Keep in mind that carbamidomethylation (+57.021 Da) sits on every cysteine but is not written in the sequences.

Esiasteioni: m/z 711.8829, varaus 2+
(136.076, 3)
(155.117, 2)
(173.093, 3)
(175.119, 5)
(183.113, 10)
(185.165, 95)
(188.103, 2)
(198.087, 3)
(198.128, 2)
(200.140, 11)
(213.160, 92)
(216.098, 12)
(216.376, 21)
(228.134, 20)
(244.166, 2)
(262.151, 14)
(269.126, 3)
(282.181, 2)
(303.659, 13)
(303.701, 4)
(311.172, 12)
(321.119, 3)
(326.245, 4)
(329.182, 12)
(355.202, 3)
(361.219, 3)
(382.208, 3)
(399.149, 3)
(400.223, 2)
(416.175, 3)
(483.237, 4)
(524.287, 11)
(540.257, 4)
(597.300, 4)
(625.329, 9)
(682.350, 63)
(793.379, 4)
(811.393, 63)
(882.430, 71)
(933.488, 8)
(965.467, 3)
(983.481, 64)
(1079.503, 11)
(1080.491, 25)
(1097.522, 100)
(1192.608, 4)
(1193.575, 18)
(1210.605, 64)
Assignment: LVINTAEGTYVSR, 0.99
Calculated monoisotopic mass: 1421.7514 Da | Error: -0.1 ppm | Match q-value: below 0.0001 | Protein: Elongation factor P (efp, Q8DSE7) | Protein's organism: Streptococcus mutans
Assigned peaks: [(136.076, "immonium Y"), (173.093, "int TA"), (175.119, "y(1)"), (185.165, "a(2)"), (188.103, "int NT-CO"), (198.087, "int NT-H2O"), (200.140, "int IN-CO"), (213.160, "b(2)"), (216.098, "int NT"), (228.134, "int IN"), (262.151, "y(2)"), (311.172, "int INT-H2O"), (326.245, "b(3)"), (329.182, "int INT"), (361.219, "y(3)"), (416.175, "int NTAE"), (483.237, "y(9)-H2O²⁺"), (524.287, "y(4)"), (540.257, "y(10)-H2O²⁺"), (625.329, "y(5)"), (682.350, "y(6)"), (793.379, "y(7)-H2O"), (811.393, "y(7)"), (882.430, "y(8)"), (965.467, "y(9)-H2O"), (983.481, "y(9)"), (1079.503, "y(10)-H2O"), (1080.491, "y(10)-NH3"), (1097.522, "y(10)"), (1193.575, "y(11)-NH3"), (1210.605, "y(11)")]

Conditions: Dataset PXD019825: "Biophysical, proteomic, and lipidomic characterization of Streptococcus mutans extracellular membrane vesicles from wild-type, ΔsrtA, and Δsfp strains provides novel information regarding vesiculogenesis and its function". Derived from Streptococcus mutans serotype C. Conditions of this sample: material: cytoplasmic membrane; medium: Terleckyj defined medium; genotype: wild type. For digestion, trypsin was used. The instrument was Q Exactive HF.